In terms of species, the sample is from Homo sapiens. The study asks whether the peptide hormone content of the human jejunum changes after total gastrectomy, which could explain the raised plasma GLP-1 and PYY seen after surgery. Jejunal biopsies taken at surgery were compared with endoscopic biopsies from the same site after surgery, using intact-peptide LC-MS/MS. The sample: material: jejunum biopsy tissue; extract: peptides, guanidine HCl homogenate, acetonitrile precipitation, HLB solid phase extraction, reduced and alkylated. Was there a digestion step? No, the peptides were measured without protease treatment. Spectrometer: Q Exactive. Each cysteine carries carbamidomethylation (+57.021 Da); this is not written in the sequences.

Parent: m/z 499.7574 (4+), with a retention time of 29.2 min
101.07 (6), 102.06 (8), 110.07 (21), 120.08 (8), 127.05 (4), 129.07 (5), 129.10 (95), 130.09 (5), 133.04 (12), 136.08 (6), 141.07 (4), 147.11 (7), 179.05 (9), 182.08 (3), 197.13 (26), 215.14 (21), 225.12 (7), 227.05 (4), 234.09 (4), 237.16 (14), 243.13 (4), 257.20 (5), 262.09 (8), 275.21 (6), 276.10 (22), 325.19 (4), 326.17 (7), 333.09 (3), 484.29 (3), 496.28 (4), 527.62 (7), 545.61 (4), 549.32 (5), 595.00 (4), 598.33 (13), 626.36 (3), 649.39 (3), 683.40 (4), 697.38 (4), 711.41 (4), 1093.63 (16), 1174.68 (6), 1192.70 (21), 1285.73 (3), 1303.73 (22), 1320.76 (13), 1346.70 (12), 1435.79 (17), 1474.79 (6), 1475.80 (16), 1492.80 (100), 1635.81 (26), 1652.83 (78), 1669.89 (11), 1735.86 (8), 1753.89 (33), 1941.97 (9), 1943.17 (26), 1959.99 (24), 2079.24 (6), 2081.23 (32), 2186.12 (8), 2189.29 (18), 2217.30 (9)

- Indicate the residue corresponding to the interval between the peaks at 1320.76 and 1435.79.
  Between the peaks lies a gap of 115.03, matching aspartate (D), for which the residue mass is 115.03.

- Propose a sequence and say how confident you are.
  * ELTCGDQVCRQVFKKK (firm)

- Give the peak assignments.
  m/z 101.07: immonium Q
m/z 102.06: a1
m/z 120.08: immonium F
m/z 129.10: y1-H2O
m/z 130.09: y1-NH3
m/z 133.04: immonium C(cam)
m/z 147.11: y1
m/z 215.14: a2
m/z 225.12: b2-H2O
m/z 234.09: int. TC-CO
m/z 243.13: b2
m/z 257.20: y2-H2O
m/z 262.09: int. TC
m/z 275.21: y2
m/z 326.17: b3-H2O
m/z 333.09: int. CGD
m/z 1093.63: y8
m/z 1192.70: y9
m/z 1303.73: y10-NH3
m/z 1320.76: y10
m/z 1435.79: y11
m/z 1474.79: y12-H2O
m/z 1492.80: y12
m/z 1635.81: y13-NH3
m/z 1652.83: y13
m/z 1735.86: y14-H2O
m/z 1753.89: y14

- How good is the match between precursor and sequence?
  Since the calculated m/z is 499.7580, the error works out to -1.3 ppm.